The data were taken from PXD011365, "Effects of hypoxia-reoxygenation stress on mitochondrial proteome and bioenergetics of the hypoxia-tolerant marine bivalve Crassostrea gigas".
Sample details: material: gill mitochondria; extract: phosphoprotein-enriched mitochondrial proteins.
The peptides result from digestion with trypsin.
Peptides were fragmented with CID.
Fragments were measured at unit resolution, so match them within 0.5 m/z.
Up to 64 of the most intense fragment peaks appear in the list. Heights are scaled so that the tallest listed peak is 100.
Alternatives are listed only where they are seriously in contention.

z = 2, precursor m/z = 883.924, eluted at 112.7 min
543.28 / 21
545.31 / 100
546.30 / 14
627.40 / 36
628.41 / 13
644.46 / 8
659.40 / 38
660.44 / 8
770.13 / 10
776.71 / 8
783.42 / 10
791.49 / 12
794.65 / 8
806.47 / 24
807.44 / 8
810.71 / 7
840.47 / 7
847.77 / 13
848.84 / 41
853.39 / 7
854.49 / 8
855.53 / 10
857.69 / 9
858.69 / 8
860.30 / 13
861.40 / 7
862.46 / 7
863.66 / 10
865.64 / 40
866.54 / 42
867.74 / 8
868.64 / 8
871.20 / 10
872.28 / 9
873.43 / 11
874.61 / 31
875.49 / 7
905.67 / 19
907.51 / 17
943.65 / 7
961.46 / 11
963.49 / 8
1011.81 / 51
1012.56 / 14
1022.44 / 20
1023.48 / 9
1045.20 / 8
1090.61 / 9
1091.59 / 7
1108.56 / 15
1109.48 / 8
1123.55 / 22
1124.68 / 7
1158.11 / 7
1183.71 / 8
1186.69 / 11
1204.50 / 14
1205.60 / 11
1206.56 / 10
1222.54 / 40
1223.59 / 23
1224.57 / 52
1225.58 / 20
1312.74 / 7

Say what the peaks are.
  545.31 y4
  659.40 y5 +N
  806.47 y6 +F
  907.51 y7 +T
  1022.44 y8 +D
  1123.55 y9 +T
  1224.57 y10 +T
  770.13 y13(2+) +SNI
  543.28 b5
  644.46 b6 +T
  860.30 b8 +TD
  961.46 b9 +T
  1108.56 b10 +F
  1222.54 b11 +N
  627.40 b6-NH3
  1090.61 b10-H2O
  1204.50 b11-H2O
  874.61 precursor-H2O(2+)
  546.30 y4 isotope
  628.41 b6-NH3 isotope
  660.44 y5 isotope
  807.44 y6 isotope
  861.40 b8 isotope
  1023.48 y8 isotope
  1109.48 b10 isotope
  1124.68 y9 isotope
  1205.60 b11-H2O isotope
  1223.59 b11 isotope
  1225.58 y10 isotope

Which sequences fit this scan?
{"DLSNITTDTFNPC(+57.02)IR": 0.99}

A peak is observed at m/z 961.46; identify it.
m/z 961.46 is due to b9, that is, the first 9 residues (DLSNITTDT), charge 1+.

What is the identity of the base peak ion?
m/z 545.31, ion y4, the last 4 residues (PCIR), charge 1+.